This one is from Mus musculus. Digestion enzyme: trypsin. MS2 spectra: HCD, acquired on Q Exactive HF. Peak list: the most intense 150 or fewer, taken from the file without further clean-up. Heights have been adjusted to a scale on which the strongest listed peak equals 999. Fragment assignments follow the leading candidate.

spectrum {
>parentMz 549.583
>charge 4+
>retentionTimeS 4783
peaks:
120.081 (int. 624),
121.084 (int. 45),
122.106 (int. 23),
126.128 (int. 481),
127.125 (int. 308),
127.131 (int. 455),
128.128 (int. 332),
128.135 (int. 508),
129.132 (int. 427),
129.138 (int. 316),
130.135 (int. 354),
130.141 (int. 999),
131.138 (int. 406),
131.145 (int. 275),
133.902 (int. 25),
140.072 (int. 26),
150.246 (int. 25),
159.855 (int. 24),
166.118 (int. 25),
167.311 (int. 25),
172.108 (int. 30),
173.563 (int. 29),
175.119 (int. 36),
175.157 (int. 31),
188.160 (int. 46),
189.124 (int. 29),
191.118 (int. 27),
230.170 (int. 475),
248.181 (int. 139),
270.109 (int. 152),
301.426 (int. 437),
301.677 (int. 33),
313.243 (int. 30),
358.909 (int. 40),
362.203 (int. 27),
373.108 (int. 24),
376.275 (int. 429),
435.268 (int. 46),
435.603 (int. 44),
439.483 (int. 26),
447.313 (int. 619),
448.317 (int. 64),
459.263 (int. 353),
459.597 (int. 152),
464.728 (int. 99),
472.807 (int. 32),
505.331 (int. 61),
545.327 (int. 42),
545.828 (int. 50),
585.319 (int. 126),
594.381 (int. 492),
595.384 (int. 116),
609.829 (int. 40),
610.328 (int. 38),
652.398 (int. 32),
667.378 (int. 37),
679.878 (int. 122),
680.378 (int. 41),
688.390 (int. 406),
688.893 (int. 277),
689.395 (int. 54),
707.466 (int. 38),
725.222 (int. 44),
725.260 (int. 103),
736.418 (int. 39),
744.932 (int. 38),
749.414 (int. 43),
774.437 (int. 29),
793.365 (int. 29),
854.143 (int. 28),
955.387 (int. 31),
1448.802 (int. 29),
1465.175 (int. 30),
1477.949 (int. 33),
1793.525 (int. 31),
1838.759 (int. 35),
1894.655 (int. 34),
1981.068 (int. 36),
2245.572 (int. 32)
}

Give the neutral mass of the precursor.
With 1.00728 as the proton mass, (m/z − 1.00728) × 4 = 2194.303 Da.

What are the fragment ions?
immonium F 120.081, immonium F 13C 121.084, reporter 126.128, reporter 127.125, reporter 127.131, reporter 128.128, reporter 128.135, reporter 129.132, reporter 129.138, reporter 130.135, reporter 130.141, reporter 131.138, reporter 131.145, whole tag 230.170, internal-PGD 270.109, b(3)(2+) 301.677, y(1) 376.275, y(2) 447.313, y(2) 13C 448.317, b(8)(3+) 459.263, b(8)(3+) 13C 459.597, internal-FK[+229.1629] 505.331, y(8)(2+) 545.327, y(8)(2+) 13C 545.828, b(3)-NH3 585.319, y(3) 594.381, y(3) 13C 595.384, b(8)-NH3(2+) 679.878, b(8)-NH3(2+) 13C 680.378, b(8)(2+) 688.390, b(8)(2+) 13C 688.893, b(8)(2+) 13C2 689.395, y(4) 707.466, b(9)-NH3(2+) 736.418, b(9)(2+) 744.932, b(4) 749.414

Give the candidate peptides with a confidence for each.
[+229.1629]-TRDFK[+229.1629]PGDLIFAK[+229.1629]
Conf.: confident, 99%
Alternatives: none close